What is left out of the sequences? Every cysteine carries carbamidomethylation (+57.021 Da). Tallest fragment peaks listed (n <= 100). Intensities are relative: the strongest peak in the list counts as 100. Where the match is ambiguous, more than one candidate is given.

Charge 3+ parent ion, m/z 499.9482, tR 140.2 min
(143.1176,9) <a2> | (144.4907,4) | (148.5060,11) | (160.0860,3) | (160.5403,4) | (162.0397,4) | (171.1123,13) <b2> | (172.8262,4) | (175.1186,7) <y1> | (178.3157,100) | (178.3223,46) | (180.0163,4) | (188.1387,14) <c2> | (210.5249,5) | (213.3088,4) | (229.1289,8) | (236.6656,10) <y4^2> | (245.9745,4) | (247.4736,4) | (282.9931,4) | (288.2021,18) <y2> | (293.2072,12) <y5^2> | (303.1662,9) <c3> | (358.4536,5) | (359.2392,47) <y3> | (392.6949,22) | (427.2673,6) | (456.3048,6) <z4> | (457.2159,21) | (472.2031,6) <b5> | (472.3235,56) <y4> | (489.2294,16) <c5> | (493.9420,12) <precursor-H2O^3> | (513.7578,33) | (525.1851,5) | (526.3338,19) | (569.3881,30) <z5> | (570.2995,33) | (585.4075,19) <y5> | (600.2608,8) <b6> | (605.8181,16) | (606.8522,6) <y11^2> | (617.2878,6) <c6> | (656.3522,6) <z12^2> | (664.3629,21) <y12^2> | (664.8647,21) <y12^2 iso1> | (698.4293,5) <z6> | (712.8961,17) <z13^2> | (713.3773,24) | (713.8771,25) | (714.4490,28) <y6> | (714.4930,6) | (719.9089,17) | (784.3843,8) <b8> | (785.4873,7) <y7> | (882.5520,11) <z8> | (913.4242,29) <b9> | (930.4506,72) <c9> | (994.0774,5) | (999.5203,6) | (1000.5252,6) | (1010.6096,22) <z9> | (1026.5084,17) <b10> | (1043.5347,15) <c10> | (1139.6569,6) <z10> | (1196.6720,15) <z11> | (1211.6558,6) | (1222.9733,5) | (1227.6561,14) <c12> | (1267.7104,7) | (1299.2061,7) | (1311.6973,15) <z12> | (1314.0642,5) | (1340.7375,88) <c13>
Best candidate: GLDGEQLAELIALR (prob. 0.99)
Formula: C65H112N18O22
Monoisotopic mass: 1496.8199 Da
Explained intensity: 60%
Bond coverage: 13 of 13
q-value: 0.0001

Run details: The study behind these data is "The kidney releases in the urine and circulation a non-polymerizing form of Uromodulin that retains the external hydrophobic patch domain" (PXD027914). Experimental condition: organism: Homo sapiens; method: Orbitrap Fusion Lumos, trypsin digest, EThcD. The proteins were cleaved with trypsin. Peptides were fragmented with EThcD.